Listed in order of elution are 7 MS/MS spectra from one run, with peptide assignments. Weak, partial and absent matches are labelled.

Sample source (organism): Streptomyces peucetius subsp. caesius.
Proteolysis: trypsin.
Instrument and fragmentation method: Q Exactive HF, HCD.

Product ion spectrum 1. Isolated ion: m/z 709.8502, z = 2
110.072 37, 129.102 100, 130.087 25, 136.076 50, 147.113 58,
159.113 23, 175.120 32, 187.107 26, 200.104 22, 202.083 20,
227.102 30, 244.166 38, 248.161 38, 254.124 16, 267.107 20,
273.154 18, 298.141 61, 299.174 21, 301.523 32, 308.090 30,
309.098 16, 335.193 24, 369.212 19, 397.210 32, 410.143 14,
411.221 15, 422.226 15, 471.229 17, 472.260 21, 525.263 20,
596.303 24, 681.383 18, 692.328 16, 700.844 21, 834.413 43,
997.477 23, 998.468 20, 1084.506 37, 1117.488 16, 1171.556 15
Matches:
  [Carbamidomethyl]-GRAEYSLYSSTK [60%]
  something else [40%]
Identified fragments: 129.102 y1-H2O | 147.113 y1 | 136.076 Y immonium | 834.413 b7 | 248.161 y2 | 1084.506 b9 | 130.087 y1-NH3 | 335.193 y3 | 997.477 b8 | 700.844 precursor-H2O(2+) | 471.229 b4 | 254.124 b2-NH3 | 422.226 y4

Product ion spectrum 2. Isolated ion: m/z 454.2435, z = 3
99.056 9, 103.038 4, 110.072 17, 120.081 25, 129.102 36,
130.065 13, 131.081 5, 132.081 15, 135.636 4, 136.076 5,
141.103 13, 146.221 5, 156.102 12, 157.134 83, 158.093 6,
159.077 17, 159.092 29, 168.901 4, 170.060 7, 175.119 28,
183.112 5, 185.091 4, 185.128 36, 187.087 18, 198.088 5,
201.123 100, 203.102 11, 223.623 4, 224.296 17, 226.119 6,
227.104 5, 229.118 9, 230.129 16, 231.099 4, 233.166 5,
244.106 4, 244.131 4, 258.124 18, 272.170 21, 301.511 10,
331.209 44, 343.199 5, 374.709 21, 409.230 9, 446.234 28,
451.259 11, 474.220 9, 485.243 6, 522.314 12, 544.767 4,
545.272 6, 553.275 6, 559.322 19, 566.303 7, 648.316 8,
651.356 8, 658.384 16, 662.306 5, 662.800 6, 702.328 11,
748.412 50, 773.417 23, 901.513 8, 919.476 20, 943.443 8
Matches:
  DITEKDVLDGVR selected as M+1 [99%]
Monoisotopic mass: 1358.7042 Da | Organism: Streptomyces peucetius
Identified fragments: 201.123 a2 | 331.209 y3 | 446.234 y4 | 175.119 y1 | 773.417 y7 | 559.322 y5 | 658.384 y6 | 451.259 y8(2+) | 702.328 b6 | 474.220 TEKD internal | 229.118 b2 | 901.513 y8 | 566.303 y10(2+) | 158.093 y1-NH3 | 343.199 KDV internal | 223.623 y4(2+)

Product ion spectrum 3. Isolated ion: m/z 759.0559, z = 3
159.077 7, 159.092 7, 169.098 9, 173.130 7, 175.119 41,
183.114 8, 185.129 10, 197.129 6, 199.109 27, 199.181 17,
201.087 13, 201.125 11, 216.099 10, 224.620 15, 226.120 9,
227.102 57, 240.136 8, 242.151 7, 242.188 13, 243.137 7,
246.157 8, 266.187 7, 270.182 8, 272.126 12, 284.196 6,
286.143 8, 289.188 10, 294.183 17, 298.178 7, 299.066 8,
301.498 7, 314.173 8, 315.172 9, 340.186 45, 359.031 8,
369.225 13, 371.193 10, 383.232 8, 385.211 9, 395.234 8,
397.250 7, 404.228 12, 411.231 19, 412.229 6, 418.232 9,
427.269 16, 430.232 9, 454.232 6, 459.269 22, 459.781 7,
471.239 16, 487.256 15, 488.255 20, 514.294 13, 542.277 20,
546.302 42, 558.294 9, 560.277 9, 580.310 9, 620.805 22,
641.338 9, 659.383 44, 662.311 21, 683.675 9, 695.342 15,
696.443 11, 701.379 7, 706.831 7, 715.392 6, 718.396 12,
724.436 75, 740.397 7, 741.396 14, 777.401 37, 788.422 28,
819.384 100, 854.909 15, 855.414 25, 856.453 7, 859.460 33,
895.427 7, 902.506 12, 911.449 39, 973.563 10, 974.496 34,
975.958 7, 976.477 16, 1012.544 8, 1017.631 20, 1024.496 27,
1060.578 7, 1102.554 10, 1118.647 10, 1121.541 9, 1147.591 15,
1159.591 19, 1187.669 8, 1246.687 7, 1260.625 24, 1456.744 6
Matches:
  LLPELAPAGGDLGRHDEEGTAR selected as M+1 [99%]
Monoisotopic mass: 2273.1400 Da
Identified fragments: 819.384 y16(2+) | 340.186 LPE internal | 175.119 y1 | 911.449 y18(2+) | 1024.496 y20(2+) | 855.414 y17(2+) M+1 | 620.805 y11(2+) | 662.311 y6 | 199.181 a2 | 854.909 y17(2+) | 404.228 y4 | 226.120 PAG internal | 286.143 GDL internal | 240.136 APA internal | 314.173 ELA internal | 246.157 y2 | 706.831 y13(2+)

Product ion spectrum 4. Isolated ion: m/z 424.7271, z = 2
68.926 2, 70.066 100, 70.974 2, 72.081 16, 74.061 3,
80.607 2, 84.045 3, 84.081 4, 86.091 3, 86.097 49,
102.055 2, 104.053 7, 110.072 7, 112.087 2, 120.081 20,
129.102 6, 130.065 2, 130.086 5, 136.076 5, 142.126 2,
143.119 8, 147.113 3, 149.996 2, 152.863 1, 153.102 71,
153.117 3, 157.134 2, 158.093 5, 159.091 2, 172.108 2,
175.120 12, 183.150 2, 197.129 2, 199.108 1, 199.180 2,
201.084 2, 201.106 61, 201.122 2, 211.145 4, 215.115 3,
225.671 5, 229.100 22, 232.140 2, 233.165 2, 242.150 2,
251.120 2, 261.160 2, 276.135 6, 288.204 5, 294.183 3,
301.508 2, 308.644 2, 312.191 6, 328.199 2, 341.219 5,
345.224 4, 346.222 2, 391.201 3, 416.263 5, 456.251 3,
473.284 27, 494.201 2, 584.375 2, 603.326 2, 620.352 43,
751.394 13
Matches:
  PMFGALGR [98%]
Monoisotopic mass: 847.4374 Da | Precursor mass error: +2.6 ppm | Organism: Streptomyces peucetius
Identified fragments: 70.066 P immonium | 201.106 a2 | 86.097 L/I immonium | 620.352 y6 | 473.284 y5 | 229.100 b2 | 120.081 F immonium | 751.394 y7 | 175.120 y1 | 104.053 M immonium | 276.135 FGA internal | 416.263 y4 | 158.093 y1-NH3 | 345.224 y3 | 215.115 y2-NH3 | 456.251 y5-NH3 | 328.199 y3-NH3 | 603.326 y6-NH3 | 232.140 y2 | 242.150 GAL internal | 112.087 R-NH3 immonium

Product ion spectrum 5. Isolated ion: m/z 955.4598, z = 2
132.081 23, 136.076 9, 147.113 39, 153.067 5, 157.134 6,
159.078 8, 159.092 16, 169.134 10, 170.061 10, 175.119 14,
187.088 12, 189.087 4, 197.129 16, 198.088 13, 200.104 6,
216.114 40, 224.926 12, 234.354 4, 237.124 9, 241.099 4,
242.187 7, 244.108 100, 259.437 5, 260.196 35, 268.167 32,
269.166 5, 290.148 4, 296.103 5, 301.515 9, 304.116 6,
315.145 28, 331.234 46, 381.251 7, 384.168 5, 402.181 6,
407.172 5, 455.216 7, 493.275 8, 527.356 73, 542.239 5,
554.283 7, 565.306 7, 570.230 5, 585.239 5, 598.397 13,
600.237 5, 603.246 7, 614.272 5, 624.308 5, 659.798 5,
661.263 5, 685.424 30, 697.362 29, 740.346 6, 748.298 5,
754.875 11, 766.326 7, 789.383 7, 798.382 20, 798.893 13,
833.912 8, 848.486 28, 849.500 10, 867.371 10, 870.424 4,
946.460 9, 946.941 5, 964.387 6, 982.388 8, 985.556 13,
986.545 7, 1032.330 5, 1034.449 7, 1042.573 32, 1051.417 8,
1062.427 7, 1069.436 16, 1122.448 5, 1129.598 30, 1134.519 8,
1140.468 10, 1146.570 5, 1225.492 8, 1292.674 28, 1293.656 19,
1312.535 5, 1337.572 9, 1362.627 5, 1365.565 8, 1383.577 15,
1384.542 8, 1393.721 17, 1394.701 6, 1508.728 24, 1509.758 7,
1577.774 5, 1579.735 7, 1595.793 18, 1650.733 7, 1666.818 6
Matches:
  GWASN[Deamidated]TYSGHYSAPVALK [99%]
Monoisotopic mass: 1908.9006 Da | Precursor mass error: +2.3 ppm
Identified fragments: 244.108 b2 | 527.356 y5 | 331.234 y3 | 216.114 a2 | 147.113 y1 | 260.196 y2 | 1042.573 y10 | 268.167 APV internal | 1129.598 y11 | 685.424 y7 | 697.362 y13(2+) | 848.486 y8 | 1292.674 y12 | 315.145 b3 | 1508.728 y14 | 798.382 y15(2+) | 1595.793 y15 | 1393.721 y13 | 159.092 W immonium | 197.129 PV internal | 1383.577 b13 | 985.556 y9 | 598.397 y6 | 754.875 y14(2+) | 169.134 PV-CO internal | 946.460 precursor-H2O(2+) | 136.076 Y immonium | 1365.565 b13-H2O | 159.078 AS internal | 493.275 y9(2+) | 833.912 y16(2+) | 1225.492 b11 | 789.383 y15-H2O(2+) | 1650.733 b16 | 565.306 y11(2+) | 1062.427 b10 | 381.251 PVAL internal | 242.187 y2-H2O | 402.181 b4 | 1666.818 y16 | 304.116 SN[Deamidated]T internal | 384.168 b4-H2O | 600.237 b6-H2O | 1312.535 b12 | 1577.774 y15-H2O | 946.941 precursor-NH3(2+)

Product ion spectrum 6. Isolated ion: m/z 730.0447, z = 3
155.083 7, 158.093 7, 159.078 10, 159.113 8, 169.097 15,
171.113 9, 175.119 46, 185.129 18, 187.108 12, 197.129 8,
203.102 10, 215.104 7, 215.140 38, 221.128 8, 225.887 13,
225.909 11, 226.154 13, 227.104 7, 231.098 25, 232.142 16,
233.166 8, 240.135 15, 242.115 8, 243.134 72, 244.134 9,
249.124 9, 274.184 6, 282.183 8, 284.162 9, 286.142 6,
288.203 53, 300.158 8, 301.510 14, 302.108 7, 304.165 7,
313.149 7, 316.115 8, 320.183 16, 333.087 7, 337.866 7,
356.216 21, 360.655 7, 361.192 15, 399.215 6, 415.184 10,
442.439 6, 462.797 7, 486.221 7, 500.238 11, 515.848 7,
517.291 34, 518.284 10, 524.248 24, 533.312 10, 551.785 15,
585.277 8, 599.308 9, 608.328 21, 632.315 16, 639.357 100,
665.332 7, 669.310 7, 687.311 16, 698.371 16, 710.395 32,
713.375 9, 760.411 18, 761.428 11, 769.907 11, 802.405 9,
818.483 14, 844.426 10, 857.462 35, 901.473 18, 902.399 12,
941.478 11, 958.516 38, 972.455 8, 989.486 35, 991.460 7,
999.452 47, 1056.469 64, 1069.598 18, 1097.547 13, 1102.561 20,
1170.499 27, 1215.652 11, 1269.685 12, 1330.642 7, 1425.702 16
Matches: unknown

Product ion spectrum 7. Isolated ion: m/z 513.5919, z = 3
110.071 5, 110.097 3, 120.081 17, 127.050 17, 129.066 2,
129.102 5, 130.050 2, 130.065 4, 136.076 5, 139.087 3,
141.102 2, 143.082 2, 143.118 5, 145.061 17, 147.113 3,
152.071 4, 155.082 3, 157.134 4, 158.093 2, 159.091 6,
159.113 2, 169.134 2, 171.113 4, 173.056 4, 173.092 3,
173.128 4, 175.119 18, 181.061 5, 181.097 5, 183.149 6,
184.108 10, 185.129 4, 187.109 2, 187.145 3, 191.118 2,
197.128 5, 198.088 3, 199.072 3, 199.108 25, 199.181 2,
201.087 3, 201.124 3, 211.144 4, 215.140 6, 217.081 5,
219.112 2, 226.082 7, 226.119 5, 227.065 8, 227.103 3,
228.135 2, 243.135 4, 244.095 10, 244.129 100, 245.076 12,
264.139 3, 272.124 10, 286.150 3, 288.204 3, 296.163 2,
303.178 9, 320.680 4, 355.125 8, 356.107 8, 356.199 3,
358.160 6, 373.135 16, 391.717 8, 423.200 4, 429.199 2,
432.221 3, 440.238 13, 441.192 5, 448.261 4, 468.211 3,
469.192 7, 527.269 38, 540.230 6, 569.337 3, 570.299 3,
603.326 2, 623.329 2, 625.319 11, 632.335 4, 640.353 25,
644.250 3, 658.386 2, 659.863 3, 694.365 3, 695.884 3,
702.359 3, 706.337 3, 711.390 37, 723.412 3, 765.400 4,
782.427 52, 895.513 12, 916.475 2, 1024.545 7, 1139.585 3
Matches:
  [Carbamidomethyl]-DVQDEIAALSHQR [85%]
  something else [15%]
Monoisotopic mass: 1537.7485 Da | Precursor mass error: +3.5 ppm
Identified fragments: 244.129 a2 | 782.427 y7 | 527.269 y4 | 711.390 y6 | 640.353 y5 | 175.119 y1 | 145.061 a1 | 373.135 QDE internal | 440.238 y3 | 895.513 y8 | 245.076 DE internal | 625.319 y11-H2O(2+) | 272.124 b2 | 244.095 QD internal | 303.178 y2 | 355.125 QDE-H2O internal | 391.717 y7(2+) | 227.065 DE-H2O internal | 1024.545 y9 | 215.140 EI-CO internal | 358.160 DEI internal | 110.071 H immonium | 217.081 DE-CO internal | 173.056 b1 | 320.680 y5(2+) | 185.129 IA internal | 765.400 y7-NH3 | 157.134 IA-CO internal | 173.128 LS-CO internal | 243.135 EI internal | 448.261 y8(2+) | 201.124 LS internal | 356.199 y6(2+) | 1139.585 y10 | 264.139 y4(2+) | 286.150 y2-NH3 | 570.299 y10(2+) | 694.365 y6-NH3 | 644.250 b5 | 228.135 VQ internal | 623.329 y5-NH3 | 429.199 DEIA internal | 143.082 AA internal | 158.093 y1-NH3